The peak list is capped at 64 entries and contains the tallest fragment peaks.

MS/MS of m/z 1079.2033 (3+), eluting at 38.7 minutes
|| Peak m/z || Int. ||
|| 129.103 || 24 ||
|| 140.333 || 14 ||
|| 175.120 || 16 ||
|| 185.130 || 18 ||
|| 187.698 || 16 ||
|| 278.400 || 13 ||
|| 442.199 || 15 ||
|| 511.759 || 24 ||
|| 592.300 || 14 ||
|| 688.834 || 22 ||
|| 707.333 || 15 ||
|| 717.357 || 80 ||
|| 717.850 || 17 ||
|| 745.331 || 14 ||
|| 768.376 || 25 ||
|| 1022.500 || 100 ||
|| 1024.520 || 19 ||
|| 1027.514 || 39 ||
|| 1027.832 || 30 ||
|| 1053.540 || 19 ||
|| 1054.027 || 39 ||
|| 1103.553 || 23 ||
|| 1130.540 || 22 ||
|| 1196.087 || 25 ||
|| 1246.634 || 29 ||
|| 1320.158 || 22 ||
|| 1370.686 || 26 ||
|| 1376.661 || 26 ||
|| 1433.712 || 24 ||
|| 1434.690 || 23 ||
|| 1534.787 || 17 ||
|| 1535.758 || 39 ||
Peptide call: VGPNETFTNAVTSGNIVTGPAWPAHPQWMR, probability 0.60; else anything else, probability 0.40
Labelled peaks: 129.103 a2; 175.120 y1; 511.759 y8++; 688.834 y11++; 717.357 y5; 1022.500 y8; 1053.540 y19++; 1130.540 b11; 1376.661 y11; 1433.712 y12; 1434.690 y26++

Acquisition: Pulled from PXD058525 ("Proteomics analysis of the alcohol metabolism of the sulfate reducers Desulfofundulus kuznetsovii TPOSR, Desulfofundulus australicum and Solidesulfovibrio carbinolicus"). The sample: material: cells; genotype: wild type; treatment: electron donor: methanol; dose: 20 mM; medium: sulfate basal medium with cobalt and vitamin B12; time: mid-exponential phase. Cleaved with trypsin. Instrument used: Orbitrap Exploris 480. Fragmentation used: HCD.